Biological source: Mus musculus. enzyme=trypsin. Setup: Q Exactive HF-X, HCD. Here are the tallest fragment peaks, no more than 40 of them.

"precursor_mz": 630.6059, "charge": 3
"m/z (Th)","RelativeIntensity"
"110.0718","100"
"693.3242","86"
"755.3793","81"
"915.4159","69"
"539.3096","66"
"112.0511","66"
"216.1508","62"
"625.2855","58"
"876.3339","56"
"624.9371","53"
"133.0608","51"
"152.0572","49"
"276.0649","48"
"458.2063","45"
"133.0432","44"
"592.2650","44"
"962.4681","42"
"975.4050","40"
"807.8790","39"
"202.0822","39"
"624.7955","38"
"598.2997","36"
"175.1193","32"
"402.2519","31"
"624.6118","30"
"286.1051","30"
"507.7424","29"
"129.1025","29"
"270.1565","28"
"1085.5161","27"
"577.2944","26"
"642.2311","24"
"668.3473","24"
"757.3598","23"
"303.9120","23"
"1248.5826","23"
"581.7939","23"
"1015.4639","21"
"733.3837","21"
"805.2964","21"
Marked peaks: 175.12 is y1; 402.25 is y3; 539.31 is y4; 270.16 is y4²⁺; 668.35 is y5; 755.38 is y6; 915.42 is y7; 458.21 is y7²⁺; 507.74 is y8²⁺; 1085.52 is y9; 1248.58 is y10; 624.80 is y10²⁺; 693.32 is y11²⁺; 757.36 is y12²⁺; 807.88 is y13²⁺; 592.27 is y14³⁺; 276.06 is b2; 642.23 is b5; 805.30 is b6; 876.33 is b7; 975.41 is b8; 624.61 is prec-H2O³⁺; 624.94 is prec-NH3³⁺; 110.07 is H immonium; 133.04 is C(cam) immonium
Candidates, best first: {"DC(+57.02)TQHYAVC(+57.02)SEHQVR": "very high"}
Formula: C76H116N26O27S2; Monoisotopic mass: 1888.7945 Da; Precursor mass error: +0.7 ppm; Intensity explained: 66%; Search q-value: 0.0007; Protein's organism: Mus musculus; Precursor neutral mass: 1888.796 Da; Peptide ends: one end was not made by the enzyme